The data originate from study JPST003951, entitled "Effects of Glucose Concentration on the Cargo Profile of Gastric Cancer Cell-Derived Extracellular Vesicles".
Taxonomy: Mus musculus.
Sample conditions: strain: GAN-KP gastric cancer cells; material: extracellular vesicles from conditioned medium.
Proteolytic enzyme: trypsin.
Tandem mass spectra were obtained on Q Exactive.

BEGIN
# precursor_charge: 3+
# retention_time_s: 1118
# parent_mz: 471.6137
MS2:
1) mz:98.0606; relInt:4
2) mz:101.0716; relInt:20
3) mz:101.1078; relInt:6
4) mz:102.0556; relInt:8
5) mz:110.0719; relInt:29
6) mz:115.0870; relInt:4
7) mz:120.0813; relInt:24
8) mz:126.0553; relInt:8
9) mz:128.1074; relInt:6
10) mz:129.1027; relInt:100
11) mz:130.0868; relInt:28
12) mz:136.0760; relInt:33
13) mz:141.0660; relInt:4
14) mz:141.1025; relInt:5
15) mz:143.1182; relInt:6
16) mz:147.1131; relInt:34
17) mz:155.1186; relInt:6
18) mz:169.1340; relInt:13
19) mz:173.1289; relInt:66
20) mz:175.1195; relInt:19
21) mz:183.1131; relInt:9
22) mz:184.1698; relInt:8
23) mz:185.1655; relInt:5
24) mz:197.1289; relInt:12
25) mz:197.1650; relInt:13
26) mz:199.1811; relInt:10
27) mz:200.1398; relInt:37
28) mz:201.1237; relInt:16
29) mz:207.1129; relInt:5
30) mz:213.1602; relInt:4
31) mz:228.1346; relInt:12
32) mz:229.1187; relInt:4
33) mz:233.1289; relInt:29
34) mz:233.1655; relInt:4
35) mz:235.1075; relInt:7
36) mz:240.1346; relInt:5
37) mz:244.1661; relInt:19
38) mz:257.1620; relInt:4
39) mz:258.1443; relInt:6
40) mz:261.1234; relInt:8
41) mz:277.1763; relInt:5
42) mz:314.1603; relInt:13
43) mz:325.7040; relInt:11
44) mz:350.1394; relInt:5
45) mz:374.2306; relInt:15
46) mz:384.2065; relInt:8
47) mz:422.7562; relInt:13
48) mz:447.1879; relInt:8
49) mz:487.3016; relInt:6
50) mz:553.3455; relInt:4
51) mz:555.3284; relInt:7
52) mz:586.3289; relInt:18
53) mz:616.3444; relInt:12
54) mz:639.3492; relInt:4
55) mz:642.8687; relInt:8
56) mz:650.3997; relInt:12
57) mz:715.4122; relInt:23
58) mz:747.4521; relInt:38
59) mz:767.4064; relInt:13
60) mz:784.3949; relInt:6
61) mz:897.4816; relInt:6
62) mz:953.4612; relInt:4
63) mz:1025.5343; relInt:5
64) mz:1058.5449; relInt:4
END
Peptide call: KIIDNVRGELQK
Confidence: 0.90
Other possibilities: nothing close
Modified residues: none; Molecular formula: C61H109N19O19; Calculated mass: 1411.8147 Da; Precursor mass error: +3.2 ppm; Explained intensity: 28%; Bond coverage: 4 of 11; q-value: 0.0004; From protein: Cytoplasmic dynein 1 heavy chain 1 (Dync1h1, Q9JHU4); Position in protein: 2284-2295; Protein's organism: Mus musculus; Precursor neutral mass: 1411.819 Da
Ion assignments:
- 147.1131: y1+ +K
- 1058.5449: y9+
- 586.3289: y10++ +I
- 642.8687: y11++ +I
- 129.1027: y1-H2O+
- 130.0868: y1-NH3+
- 257.1620: y2-H2O+
- 258.1443: y2-NH3+
- 169.1340: b3-H2O++
- 101.1078: a1+
- 101.0716: imm. Q
- 102.0556: imm. E